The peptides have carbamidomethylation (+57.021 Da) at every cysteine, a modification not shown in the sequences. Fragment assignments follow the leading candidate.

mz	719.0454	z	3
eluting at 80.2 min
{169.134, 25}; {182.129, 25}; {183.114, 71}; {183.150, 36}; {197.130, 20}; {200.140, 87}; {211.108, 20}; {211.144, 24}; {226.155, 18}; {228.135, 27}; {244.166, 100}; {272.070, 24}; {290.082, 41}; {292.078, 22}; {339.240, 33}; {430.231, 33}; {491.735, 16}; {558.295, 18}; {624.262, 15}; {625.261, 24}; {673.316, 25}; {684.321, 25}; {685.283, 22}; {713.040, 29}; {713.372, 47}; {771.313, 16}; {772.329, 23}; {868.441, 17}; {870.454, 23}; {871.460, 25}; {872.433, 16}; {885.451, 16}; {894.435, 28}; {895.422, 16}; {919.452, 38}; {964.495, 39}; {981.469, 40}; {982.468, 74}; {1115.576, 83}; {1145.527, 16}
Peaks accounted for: 169.134: internal PV-CO, 183.150: internal PL-CO, 197.130: internal PV, 200.140: a2, 211.108: b2-NH3, 211.144: internal PL, 226.155: y2-H2O, 228.135: b2, 244.166: y2, 339.240: internal PLK, 430.231: y4, 558.295: y10^2, 673.316: y6, 685.283: b7-NH3, 713.040: parent-H2O^3, 713.372: parent-NH3^3, 894.435: b9-H2O, 895.422: b9-NH3, 919.452: y8, 964.495: y18^2, 1115.576: y10
Top hit: QVGTDNSPLKPVFVQDGEPK
Est. probability: 90%
PTMs: none | Explained intensity: 59% | Source protein: Neuroglian (NEMVEDRAFT_v1g240518, A7RT95) | Organism: Nematostella vectensis | Observed mass: 2154.114 Da

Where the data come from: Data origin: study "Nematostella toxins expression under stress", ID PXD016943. The sample was prepared from Nematostella vectensis. The sample: material: whole polyps (3 females pooled); strain: North Carolina population; treatment: control (20 °C, normal conditions). Proteins were subjected to digestion with trypsin. Recorded with HCD fragmentation (instrument: Q Exactive).